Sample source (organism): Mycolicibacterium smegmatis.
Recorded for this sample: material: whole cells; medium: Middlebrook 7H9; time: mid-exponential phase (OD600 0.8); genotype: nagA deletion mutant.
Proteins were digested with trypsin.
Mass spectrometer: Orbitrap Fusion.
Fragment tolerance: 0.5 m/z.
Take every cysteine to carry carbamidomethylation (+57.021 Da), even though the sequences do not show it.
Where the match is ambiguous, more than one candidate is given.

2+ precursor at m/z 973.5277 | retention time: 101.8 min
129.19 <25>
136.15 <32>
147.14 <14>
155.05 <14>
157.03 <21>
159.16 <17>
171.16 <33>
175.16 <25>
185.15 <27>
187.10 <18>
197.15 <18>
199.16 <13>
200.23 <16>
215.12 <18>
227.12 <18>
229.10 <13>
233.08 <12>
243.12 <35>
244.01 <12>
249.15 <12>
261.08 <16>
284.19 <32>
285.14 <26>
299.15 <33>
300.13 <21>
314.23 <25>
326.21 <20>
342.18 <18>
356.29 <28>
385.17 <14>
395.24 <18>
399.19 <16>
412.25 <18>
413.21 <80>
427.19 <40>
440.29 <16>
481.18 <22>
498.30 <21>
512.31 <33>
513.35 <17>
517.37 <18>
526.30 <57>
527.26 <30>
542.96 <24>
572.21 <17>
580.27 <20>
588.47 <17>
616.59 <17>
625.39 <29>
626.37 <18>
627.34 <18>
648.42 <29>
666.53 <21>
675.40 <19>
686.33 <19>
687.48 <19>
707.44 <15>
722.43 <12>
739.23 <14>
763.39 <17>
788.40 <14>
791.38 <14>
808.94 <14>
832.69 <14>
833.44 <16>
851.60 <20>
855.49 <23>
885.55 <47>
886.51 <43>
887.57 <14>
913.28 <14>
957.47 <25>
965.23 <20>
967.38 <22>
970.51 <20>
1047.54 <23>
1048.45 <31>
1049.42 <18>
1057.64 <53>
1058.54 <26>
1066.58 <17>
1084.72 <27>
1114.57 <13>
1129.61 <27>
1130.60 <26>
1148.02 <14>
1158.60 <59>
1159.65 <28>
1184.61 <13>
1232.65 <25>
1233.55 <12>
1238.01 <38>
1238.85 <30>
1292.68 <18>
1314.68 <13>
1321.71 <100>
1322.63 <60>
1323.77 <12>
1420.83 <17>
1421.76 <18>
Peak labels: [(147.14, "y1"), (517.37, "y5"), (588.47, "y6"), (675.40, "y7"), (885.55, "y9"), (1057.64, "y11"), (1158.60, "y12"), (1321.71, "y13"), (1420.83, "y14"), (171.16, "b2"), (284.19, "b3"), (413.21, "b4"), (526.30, "b5"), (625.39, "b6"), (314.23, "y3-NH3"), (395.24, "b4-H2O"), (385.17, "a4"), (498.30, "a5"), (788.40, "y8 or b7"), (136.15, "Imm-Y"), (1058.54, "y11 iso1"), (1159.65, "y12 iso1"), (1322.63, "y13 iso1"), (1421.76, "y14 iso1")]
Best hit: VALELVYTGDPISAADALK
Confidence in the match: secure, 99%
Also possible: none close
Mods: none
Theoretical neutral mass: 1945.0408 Da
Error: +0.0 ppm
Explained intensity: 35%
Observed mass: 1945.041 Da